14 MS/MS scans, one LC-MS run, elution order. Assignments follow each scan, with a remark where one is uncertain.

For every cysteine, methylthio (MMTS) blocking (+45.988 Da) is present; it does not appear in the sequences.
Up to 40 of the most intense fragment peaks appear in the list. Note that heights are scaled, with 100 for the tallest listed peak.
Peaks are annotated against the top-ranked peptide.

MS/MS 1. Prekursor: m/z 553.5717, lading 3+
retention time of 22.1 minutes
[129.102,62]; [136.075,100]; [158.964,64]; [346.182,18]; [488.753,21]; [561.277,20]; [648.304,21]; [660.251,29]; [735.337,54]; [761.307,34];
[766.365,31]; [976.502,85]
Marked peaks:
- imm Y, 136.075
- y3, 346.182
- y5, 561.277
- y6, 648.304
- b6, 660.251
- y7, 735.337
- b7, 761.307
Ranked matches:
  RGSEDDTYSSSQGNR 0.90
Error: +0.3 ppm
Protein match: Cytosolic neutral trehalase (NTH1, P32356)

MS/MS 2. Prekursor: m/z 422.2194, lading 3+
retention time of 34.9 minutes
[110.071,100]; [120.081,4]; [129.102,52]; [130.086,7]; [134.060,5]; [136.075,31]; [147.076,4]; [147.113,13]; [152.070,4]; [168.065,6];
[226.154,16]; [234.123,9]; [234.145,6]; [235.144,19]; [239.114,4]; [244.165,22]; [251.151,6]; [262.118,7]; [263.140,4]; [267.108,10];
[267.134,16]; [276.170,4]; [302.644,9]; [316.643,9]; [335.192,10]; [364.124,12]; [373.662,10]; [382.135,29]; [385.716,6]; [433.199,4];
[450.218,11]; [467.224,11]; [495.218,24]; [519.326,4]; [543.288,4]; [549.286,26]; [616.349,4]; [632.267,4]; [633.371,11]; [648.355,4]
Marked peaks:
- imm H, 110.071
- imm F, 120.081
- y1-H2O, 129.102
- y1-NH3, 130.086
- b2++, 134.060
- y1, 147.113
- y2-H2O, 226.154
- int. NF-CO, 234.123
- a2, 239.114
- y2, 244.165
- int. IH, 251.151
- int. NF, 262.118
- b2, 267.108
- int. FK, 276.170
- b5++, 316.643
- b3-H2O, 364.124
- b6++, 373.662
- b3, 382.135
- y6++, 385.716
- a4, 467.224
- b4, 495.218
- y4, 519.326
- y5-NH3, 616.349
- b5, 632.267
- y5, 633.371
Ranked matches:
  HEDIHNFKPK 0.99
Error: +0.3 ppm
Protein match: Asparagine synthetase [glutamine-hydrolyzing] 2 (ASN2, P49090)

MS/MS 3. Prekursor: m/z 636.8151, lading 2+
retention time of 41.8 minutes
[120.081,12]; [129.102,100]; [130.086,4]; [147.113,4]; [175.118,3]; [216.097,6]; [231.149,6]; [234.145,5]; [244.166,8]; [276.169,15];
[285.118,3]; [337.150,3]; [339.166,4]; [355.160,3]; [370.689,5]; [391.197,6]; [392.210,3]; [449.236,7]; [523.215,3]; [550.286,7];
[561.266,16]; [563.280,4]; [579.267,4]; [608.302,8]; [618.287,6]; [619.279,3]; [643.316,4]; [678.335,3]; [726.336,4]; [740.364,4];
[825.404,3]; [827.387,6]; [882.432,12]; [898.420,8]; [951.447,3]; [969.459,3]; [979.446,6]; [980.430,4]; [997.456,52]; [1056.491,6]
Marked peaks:
- imm F, 120.081
- y1-H2O, 129.102
- y1-NH3, 130.086
- y1, 147.113
- b2, 276.169
- b3, 391.197
- y7, 882.432
- y8-H2O, 979.446
- y8-NH3, 980.430
- y8, 997.456
Ranked matches:
  KFDEIFQAM(+15.99)K 0.75
  FKDEIFQAM(+15.99)K 0.15

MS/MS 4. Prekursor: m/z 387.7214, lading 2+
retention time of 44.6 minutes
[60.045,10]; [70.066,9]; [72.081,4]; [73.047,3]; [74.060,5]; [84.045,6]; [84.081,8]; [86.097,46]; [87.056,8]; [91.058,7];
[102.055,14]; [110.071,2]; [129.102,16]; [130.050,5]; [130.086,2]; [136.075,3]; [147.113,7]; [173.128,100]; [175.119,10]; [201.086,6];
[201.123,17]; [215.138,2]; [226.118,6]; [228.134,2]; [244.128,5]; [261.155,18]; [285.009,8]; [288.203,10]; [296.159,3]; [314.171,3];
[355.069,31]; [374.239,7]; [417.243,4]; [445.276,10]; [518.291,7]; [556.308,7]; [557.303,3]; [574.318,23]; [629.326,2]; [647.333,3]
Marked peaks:
- a1, 60.045
- imm E-H2O, 84.045
- imm K-NH3, 84.081
- imm L/I, 86.097
- imm N, 87.056
- imm E, 102.055
- y1-H2O, 129.102
- y1-NH3, 130.086
- y1, 147.113
- a2, 173.128
- int. EA, 201.086
- b2, 201.123
- int. LN, 228.134
- y2-NH3, 244.128
- y2, 261.155
- int. LEA-H2O, 296.159
- int. LEA, 314.171
- y3, 374.239
- y4, 445.276
- y5-H2O, 556.308
- y5, 574.318
Ranked matches:
  SLEALNK 0.99
Error: -0.1 ppm
Protein match: Calcium-transporting ATPase 1 (PMR1, P13586)

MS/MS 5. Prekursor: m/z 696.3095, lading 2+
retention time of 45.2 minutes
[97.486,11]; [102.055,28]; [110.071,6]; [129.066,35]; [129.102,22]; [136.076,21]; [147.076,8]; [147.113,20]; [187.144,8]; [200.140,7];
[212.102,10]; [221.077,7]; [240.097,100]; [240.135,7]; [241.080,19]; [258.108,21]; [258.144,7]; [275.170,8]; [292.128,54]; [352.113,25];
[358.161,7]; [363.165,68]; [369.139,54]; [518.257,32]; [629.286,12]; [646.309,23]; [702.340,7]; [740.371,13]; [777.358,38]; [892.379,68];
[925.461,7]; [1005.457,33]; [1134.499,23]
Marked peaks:
- a1, 102.055
- y1-H2O, 129.102
- y1, 147.113
- b2-H2O, 240.097
- b2-NH3, 241.080
- b2, 258.108
- y2-NH3, 258.144
- y2, 275.170
- int. ELD, 358.161
- b3-H2O, 369.139
- y4, 518.257
- y5-NH3, 629.286
- y5, 646.309
- y6, 777.358
- y7, 892.379
- y8, 1005.457
- y9, 1134.499
Ranked matches:
  EQELDMQNEQK 0.99
Error: +0.7 ppm
Protein match: U3 small nucleolar RNA-associated protein 6 (UTP6, Q02354)

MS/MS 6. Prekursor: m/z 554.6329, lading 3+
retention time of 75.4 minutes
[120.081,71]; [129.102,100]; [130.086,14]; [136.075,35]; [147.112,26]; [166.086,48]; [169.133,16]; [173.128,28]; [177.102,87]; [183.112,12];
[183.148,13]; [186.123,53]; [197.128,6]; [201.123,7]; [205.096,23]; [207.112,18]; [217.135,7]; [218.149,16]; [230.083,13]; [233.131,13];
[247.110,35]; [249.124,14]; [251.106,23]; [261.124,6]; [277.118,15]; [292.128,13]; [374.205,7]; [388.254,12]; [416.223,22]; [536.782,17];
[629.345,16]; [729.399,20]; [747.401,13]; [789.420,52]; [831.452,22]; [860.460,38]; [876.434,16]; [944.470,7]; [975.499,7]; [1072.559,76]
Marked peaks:
- imm F, 120.081
- y1-H2O, 129.102
- y1-NH3, 130.086
- y1, 147.112
- a2, 177.102
- b2, 205.096
- b3, 292.128
- y6++, 374.205
- y9++, 536.782
- y11++, 629.345
- y13++, 729.399
- y6, 747.401
- y7, 876.434
- y8, 975.499
- y9, 1072.559
Ranked matches:
  GFSIGKPVESDRLEK 0.99
Error: -0.9 ppm
Protein match: Putative uncharacterized protein YHR045W (YHR045W, P38775)

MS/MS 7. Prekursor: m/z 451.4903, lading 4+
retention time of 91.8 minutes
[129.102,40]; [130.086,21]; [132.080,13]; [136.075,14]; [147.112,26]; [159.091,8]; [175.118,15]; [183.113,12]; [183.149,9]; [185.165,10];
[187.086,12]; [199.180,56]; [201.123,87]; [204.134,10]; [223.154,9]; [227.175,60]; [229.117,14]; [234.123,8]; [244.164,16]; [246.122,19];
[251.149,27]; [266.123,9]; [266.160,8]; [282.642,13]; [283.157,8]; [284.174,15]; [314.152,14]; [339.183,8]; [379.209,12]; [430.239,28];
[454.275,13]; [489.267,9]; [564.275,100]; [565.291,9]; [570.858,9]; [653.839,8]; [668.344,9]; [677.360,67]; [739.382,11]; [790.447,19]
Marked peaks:
- y1-H2O, 129.102
- y1-NH3, 130.086
- y1, 147.112
- a2, 201.123
- b2, 229.117
- y2-H2O, 266.160
- y5-H2O++, 283.157
- y2, 284.174
- int. LHQ, 379.209
- y4, 454.275
- y11-H2O++, 653.839
Ranked matches:
  DLLHQLKQEDEGLHK 0.90
Error: -0.1 ppm
Protein match: Pre-tRNA-processing protein PTA1 (PTA1, Q01329)

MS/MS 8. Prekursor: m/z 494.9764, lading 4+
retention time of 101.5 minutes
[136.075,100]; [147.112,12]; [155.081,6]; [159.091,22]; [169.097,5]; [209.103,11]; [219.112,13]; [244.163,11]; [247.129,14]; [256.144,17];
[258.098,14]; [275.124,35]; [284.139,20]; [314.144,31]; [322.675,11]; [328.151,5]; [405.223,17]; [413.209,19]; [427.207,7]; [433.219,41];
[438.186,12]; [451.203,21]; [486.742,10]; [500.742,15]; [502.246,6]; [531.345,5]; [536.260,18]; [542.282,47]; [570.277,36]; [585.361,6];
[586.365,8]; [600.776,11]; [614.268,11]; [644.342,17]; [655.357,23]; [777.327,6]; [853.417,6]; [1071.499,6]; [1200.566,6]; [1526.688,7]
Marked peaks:
- imm Y, 136.075
- a2, 155.081
- imm W, 159.091
- int. HA, 209.103
- int. FA, 219.112
- int. HH-CO, 247.129
- int. PW-CO, 256.144
- int. HH, 275.124
- int. PW, 284.139
- y3, 314.144
- a4, 405.223
- b7++, 427.207
- b4, 433.219
- int. YHH, 438.186
- y4, 451.203
- b8++, 500.742
- int. PWFA, 502.246
- b9++, 536.260
- a5, 542.282
- b5, 570.277
- b10++, 600.776
- y5, 614.268
- y6, 777.327
- b7, 853.417
- b9, 1071.499
- b10, 1200.566
- b12, 1526.688
Ranked matches:
  (-17.03)-QALHHPWFAEYYHHAS 0.99
Error: +0.5 ppm
Protein match: Cyclin-dependent protein kinase PHO85 (PHO85, P17157)

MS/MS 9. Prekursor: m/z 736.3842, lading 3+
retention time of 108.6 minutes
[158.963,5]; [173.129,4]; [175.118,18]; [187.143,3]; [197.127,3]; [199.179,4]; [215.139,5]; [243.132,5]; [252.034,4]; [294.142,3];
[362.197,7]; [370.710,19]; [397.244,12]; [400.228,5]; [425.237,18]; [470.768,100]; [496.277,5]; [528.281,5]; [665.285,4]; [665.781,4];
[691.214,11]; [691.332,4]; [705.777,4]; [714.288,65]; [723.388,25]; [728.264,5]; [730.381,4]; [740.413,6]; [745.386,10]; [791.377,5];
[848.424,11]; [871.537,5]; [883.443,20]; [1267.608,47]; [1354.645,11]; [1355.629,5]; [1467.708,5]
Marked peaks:
- y1, 175.118
- int. IE-CO, 215.139
- int. IE, 243.132
- b3-H2O, 294.142
- y6-NH3++, 362.197
- y6++, 370.710
- a4, 397.244
- y3, 400.228
- b4, 425.237
- y8++, 470.768
- b5, 496.277
- y9++, 528.281
- y6-NH3, 723.388
- precursor-H2O+++, 730.381
- y6, 740.413
- y13-NH3++, 791.377
- y15-NH3++, 883.443
- b11, 1267.608
- b12, 1354.645
Ranked matches:
  (-17.03)-QSLIAIEREEDSIPSRPQR 0.90
Error: -1.6 ppm
Protein match: Protein FMP42 (FMP42, Q04991)

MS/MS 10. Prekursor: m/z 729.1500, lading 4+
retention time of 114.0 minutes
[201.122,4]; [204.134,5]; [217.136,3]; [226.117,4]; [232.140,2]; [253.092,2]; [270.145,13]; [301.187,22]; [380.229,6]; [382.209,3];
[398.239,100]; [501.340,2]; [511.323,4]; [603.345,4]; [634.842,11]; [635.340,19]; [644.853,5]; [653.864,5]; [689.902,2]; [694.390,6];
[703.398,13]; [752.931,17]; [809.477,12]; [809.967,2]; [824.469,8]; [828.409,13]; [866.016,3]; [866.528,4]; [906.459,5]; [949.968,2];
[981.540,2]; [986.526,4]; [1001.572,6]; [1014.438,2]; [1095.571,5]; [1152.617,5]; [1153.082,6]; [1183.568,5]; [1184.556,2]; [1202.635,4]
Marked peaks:
- int. TV, 201.122
- y2, 204.134
- int. QP, 226.117
- y3, 301.187
- y4-H2O, 380.229
- int. VGQP, 382.209
- y4, 398.239
- y5, 511.323
- b12++, 603.345
- b13-H2O++, 644.853
- b13++, 653.864
- b14-H2O++, 694.390
- b14++, 703.398
- b15++, 752.931
- b16++, 809.477
- b8, 824.469
- b17++, 866.016
- b21++, 1095.571
Ranked matches:
  RKPGTVGQPQGVTVVILDDNDNVLPPGK 0.90
Error: -0.4 ppm
Protein match: Oxalate--CoA ligase (PCS60, P38137)

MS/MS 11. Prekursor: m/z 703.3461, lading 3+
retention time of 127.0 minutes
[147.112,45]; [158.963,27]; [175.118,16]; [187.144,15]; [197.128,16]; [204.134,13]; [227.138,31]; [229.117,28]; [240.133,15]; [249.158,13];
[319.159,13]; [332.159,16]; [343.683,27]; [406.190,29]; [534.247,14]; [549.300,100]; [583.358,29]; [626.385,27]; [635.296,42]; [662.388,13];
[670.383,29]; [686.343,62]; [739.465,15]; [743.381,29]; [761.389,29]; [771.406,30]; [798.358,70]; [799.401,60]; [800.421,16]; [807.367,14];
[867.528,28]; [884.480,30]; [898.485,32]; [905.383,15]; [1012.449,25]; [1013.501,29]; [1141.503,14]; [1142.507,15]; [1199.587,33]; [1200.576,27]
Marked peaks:
- y1, 147.112
- y5, 549.300
- y6, 662.388
- b8, 905.383
Ranked matches:
  GCDNKIDIYQIHIPYAAK 0.60

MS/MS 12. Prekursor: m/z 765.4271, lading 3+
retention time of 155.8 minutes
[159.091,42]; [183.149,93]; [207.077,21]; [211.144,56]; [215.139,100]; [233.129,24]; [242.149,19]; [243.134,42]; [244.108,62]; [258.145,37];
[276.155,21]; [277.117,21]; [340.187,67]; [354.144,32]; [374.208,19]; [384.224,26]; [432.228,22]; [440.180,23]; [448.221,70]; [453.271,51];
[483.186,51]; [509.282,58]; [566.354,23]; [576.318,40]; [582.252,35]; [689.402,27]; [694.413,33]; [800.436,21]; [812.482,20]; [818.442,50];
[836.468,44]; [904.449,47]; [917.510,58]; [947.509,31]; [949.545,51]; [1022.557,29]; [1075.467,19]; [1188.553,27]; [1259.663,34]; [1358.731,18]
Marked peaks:
- a2, 215.139
- b2, 243.134
- b3, 340.187
- y4-CH4SO, 384.224
- y4, 448.221
- b4, 453.271
- int. PIELL, 566.354
- y5, 576.318
- y6, 689.402
- int. PIELLQ, 694.413
- y14++, 800.436
- y7, 818.442
- y8, 917.510
- y11, 1259.663
- y12, 1358.731
Ranked matches:
  EIPIELLQVNDIVEIKPGM(+15.99)K 0.98
Error: -0.4 ppm
Protein match: Copper-transporting ATPase (CCC2, P38995)

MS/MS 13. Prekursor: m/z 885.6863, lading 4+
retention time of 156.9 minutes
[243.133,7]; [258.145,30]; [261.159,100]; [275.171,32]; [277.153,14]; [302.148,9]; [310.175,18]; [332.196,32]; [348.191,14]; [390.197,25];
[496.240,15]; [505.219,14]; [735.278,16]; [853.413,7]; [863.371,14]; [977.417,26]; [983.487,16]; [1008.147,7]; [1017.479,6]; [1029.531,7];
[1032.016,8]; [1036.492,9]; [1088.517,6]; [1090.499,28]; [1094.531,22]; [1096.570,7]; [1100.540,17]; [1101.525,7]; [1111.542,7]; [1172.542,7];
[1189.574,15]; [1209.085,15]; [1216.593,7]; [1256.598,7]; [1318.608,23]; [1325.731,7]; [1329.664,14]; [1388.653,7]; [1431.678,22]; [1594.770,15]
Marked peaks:
- int. LE, 243.133
- y2-NH3, 258.145
- b2, 261.159
- y2, 275.171
- int. YL, 277.153
- b3, 332.196
- int. FLS, 348.191
- y3, 390.197
- y4, 505.219
- y6, 735.278
- y7, 863.371
- y8, 977.417
- y18++, 1032.016
- y28+++, 1036.492
- y9, 1090.499
- y19++, 1100.540
- b21++, 1111.542
- y10-NH3, 1172.542
- y10, 1189.574
- b23-H2O++, 1216.593
- y22-NH3++, 1256.598
- y11, 1318.608
- y23-H2O++, 1329.664
- y12, 1431.678
- y13, 1594.770
Ranked matches:
  LFATSGTADFLSEHGIAVQYLEVLNKDDDDQK 0.99
Error: +1.6 ppm
Protein match: Multifunctional protein URA2 (URA2, P07259)

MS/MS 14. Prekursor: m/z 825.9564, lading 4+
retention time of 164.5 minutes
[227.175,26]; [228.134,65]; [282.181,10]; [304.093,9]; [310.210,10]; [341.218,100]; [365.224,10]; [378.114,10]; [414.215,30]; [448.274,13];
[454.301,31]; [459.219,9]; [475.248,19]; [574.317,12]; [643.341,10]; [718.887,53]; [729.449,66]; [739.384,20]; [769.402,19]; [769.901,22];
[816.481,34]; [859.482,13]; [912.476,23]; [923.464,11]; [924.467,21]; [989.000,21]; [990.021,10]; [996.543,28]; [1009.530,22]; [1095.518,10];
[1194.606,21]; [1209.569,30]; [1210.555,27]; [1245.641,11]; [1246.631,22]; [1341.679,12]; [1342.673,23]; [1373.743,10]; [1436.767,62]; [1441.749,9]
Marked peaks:
- b2, 228.134
- b3, 341.218
- b4, 454.301
- y13++, 718.887
- y8, 859.482
- y9, 996.543
- y13, 1436.767
Ranked matches:
  NLILIGATAIEDKLQDGVPETIHTLQEAGIK 0.60

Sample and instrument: The analysed material came from Saccharomyces cerevisiae. Conditions of this sample: material: whole cell lysate, affinity pulldown eluate; medium: YPD; time: mid-exponential phase. Proteins were digested with trypsin. Mass spectrometer used: Q Exactive.